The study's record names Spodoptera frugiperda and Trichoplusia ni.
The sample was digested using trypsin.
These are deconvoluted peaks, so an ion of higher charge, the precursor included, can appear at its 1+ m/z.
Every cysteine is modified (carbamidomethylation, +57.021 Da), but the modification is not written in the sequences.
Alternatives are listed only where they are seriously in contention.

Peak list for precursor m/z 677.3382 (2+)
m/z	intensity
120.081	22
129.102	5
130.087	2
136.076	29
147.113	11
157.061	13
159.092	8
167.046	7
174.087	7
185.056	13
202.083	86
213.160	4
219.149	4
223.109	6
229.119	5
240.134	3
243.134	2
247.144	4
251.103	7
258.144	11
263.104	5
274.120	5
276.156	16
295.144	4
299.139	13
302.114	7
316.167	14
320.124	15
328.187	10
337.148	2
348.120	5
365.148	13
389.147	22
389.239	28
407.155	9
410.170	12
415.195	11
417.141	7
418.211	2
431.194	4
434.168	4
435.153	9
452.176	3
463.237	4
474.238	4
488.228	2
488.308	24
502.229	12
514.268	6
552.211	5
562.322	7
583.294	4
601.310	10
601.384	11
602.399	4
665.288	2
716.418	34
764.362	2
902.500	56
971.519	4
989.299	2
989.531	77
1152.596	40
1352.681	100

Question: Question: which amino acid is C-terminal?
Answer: That is lysine (K).

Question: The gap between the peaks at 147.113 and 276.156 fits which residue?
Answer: For a gap of 129.043, the match is glutamate (E), with residue mass 129.043.

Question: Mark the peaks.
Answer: 147.11 = y1 | 276.16 = y2 | 389.24 = y3 | 488.31 = y4 | 716.42 = y6 | 902.50 = y7 | 989.53 = y8 | 1152.60 = y9 | 202.08 = b2 | 365.15 = b3 | 452.18 = b4 | 129.10 = y1-18 | 130.09 = y1-17 | 258.14 = y2-18 | 971.52 = y8-18 | 185.06 = b2-17 | 348.12 = b3-17 | 434.17 = b4-18 | 435.15 = b4-17 | 174.09 = a2 | 337.15 = a3 | 213.16 = int IV | 223.11 = int YS-28 | 229.12 = int DI | 243.13 = int IE | 251.10 = int YS | 274.12 = int SW | 302.11 = int WD | 328.19 = int DIV | 389.15 = int SWD | 415.20 = int WDI | 502.23 = int SWDI | 514.27 = int WDIV | 552.21 = int YSWD | 136.08 = immonium Y | 159.09 = immonium W

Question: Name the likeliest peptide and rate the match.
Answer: SNYSWDIVIEK 0.99

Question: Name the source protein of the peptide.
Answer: Eukaryotic translation initiation factor 3 subunit D (LOC118264749, A0A2H1VFC7, Spodoptera frugiperda), residues 257 to 267 (other genes whose proteins hold it: 1).

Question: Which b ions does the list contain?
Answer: b2, b3 and b4.

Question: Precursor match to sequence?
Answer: Error +0.5 ppm vs. calculated m/z 677.3379.

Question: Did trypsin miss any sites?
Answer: Missed cleavages: none.